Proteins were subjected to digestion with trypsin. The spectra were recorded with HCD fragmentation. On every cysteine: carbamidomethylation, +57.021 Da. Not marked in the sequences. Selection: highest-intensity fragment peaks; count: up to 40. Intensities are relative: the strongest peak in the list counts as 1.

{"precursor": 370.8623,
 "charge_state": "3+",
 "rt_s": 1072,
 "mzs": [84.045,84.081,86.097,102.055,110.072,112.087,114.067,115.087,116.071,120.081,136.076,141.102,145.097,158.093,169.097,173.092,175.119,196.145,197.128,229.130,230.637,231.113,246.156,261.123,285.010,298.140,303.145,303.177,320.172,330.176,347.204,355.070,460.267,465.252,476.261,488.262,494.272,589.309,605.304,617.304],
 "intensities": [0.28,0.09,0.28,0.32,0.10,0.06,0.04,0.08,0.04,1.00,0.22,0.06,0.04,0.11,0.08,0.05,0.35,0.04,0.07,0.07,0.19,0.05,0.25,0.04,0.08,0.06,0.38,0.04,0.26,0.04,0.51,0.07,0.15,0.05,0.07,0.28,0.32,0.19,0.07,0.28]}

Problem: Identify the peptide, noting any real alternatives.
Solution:
- YRPAEFTAR - almost certain

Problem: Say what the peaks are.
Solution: 84.045 = Imm-E-H2O, 102.055 = Imm-E, 112.087 = Imm-R-NH3, 120.081 = Imm-F, 136.076 = Imm-Y, 141.102 = internal-PA-CO, 145.097 = internal-TA-CO, 158.093 = y1-NH3, 169.097 = internal-PA, 173.092 = internal-TA, 175.119 = y1, 229.130 = y2-NH3, 246.156 = y2, 298.140 = internal-PAE, 303.145 = b2-NH3, 320.172 = b2, 330.176 = y3-NH3, 347.204 = y3, 460.267 = a4, 465.252 = y8-H2O++, 476.261 = y4-H2O, 488.262 = b4, 494.272 = y4, 589.309 = a5, 605.304 = y5-H2O, 617.304 = b5

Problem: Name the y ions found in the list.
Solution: y1, y2, y3 and y4.

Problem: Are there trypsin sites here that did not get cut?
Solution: There are none.

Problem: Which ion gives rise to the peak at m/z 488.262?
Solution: The ion observed at m/z 488.262 is b4. It represents the first 4 residues (YRPA), charge 1+.